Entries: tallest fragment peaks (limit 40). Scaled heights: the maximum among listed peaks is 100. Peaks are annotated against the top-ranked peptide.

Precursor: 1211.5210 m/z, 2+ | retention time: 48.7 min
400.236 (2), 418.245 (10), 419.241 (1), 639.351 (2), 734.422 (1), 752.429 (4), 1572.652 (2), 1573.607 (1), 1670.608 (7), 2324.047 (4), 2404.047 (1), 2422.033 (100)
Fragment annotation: {"y14": 1670.608, "b6": 639.351, "b7": 752.429, "y14-H3PO4": 1572.652, "b7-H2O": 734.422, "p": 2422.033}
Candidate sequences:
* APITQQLPGESDEEYAEYSS(ph)K, 20%
* APITQQLPGESDEEYAEYS(ph)SK, 20%
* APITQQLPGES(ph)DEEYAEYSSK, 15%
Same sequence; the site is what is uncertain.

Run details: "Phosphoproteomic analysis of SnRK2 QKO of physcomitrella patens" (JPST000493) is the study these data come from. Conditions of this sample: organism: Physcomitrella patens. Proteolysis: trypsin. Instrument | TripleTOF 5600.